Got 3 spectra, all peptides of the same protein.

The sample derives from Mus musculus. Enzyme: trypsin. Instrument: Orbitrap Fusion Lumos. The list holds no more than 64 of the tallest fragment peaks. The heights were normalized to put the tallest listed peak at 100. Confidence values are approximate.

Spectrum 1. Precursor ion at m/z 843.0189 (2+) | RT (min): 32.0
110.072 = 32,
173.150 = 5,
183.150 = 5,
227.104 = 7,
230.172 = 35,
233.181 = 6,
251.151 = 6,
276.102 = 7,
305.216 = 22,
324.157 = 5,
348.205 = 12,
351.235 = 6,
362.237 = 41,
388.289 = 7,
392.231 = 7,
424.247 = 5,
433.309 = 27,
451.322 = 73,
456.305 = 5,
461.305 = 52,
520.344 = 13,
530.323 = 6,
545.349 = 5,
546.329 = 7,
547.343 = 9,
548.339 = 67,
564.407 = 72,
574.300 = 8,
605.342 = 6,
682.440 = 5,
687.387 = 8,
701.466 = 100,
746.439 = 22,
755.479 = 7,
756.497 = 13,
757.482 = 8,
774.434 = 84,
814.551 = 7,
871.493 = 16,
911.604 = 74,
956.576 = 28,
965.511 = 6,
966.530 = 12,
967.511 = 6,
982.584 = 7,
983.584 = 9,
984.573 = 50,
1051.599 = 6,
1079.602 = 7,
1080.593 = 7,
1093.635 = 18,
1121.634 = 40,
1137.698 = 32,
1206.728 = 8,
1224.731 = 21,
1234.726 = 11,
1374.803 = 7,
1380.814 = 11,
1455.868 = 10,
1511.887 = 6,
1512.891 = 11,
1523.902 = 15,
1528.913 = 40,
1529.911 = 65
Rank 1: [TMTpro]-GVSPEPIHLK[TMTpro] - 99%
Fragment matches: [(110.072, "imm H"), (227.104, "internal-PE"), (251.151, "internal-IH"), (305.216, "intact tag"), (324.157, "internal-PEP"), (348.205, "internal-PIH"), (362.237, "b1"), (433.309, "a2"), (451.322, "y1"), (456.305, "y5^2+"), (461.305, "b2"), (520.344, "a3"), (530.323, "b3-H2O"), (548.339, "b3"), (564.407, "y2"), (574.300, "internal-PEPIH"), (687.387, "internal-PEPIHL"), (701.466, "y3"), (746.439, "a5"), (774.434, "b5"), (814.551, "y4"), (871.493, "b6"), (911.604, "y5"), (956.576, "a7"), (984.573, "b7"), (1093.635, "a8"), (1121.634, "b8"), (1137.698, "y7"), (1206.728, "y8-H2O"), (1224.731, "y8"), (1234.726, "b9")]

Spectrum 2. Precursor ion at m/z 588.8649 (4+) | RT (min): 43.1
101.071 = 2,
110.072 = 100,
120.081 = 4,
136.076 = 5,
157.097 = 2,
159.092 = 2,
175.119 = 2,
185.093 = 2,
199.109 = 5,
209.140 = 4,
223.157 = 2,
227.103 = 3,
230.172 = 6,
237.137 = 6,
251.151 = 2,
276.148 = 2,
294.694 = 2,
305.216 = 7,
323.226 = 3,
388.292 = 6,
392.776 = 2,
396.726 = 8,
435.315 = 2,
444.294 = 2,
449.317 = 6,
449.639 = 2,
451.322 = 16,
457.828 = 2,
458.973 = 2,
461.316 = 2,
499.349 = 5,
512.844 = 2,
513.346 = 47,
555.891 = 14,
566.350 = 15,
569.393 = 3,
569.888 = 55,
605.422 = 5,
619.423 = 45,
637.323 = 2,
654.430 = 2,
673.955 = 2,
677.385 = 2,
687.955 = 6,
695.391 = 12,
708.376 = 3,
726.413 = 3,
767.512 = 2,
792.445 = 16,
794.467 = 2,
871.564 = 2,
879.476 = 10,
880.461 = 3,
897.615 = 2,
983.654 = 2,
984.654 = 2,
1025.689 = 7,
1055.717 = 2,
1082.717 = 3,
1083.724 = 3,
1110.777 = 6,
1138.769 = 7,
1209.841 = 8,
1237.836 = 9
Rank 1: [TMTpro]-RPLILQLVHVSPEDK[TMTpro] - 99%
Fragment matches: [(101.071, "imm Q"), (110.072, "imm H"), (157.097, "internal-SP-CO"), (185.093, "internal-SP"), (199.109, "internal-PE-CO"), (209.140, "internal-VH-CO"), (227.103, "internal-PE"), (237.137, "internal-VH"), (305.216, "intact tag"), (392.776, "b4^2+"), (396.726, "y4^2+"), (449.317, "b5^2+"), (451.322, "y1"), (458.973, "b9^3+"), (461.316, "b1"), (513.346, "b6^2+"), (566.350, "y2"), (569.888, "b7^2+"), (619.423, "b8^2+"), (654.430, "b3-NH3"), (677.385, "y3-H2O"), (687.955, "b9^2+"), (695.391, "y3"), (767.512, "b4-NH3"), (792.445, "y4"), (879.476, "y5"), (897.615, "b5"), (1025.689, "b6"), (1110.777, "a7"), (1138.769, "b7"), (1209.841, "a8"), (1237.836, "b8")]

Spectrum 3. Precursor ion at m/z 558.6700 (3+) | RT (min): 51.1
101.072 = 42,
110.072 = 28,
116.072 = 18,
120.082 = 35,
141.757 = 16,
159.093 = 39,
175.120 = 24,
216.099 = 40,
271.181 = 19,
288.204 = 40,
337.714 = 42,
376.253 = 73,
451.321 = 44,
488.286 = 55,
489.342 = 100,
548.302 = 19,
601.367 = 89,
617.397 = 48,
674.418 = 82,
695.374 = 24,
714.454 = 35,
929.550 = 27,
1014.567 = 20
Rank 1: [TMTpro]-ALQGASQIIAEIR - 99%
Fragment matches: [(101.072, "imm Q"), (175.120, "y1"), (216.099, "internal-SQ"), (271.181, "y2-NH3"), (288.204, "y2"), (376.253, "b1"), (488.286, "y4"), (489.342, "b2"), (601.367, "y5"), (617.397, "b3"), (674.418, "b4"), (714.454, "y6"), (929.550, "y8")]

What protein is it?
Dynamin-1-like protein (Dnm1l, Q8K1M6).

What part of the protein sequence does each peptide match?
RPLILQLVHVSPEDK (61-75), GVSPEPIHLK (124-133), ALQGASQIIAEIR (719-731).

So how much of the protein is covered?
The coverage comes to 38 of 736 residues, or 5%.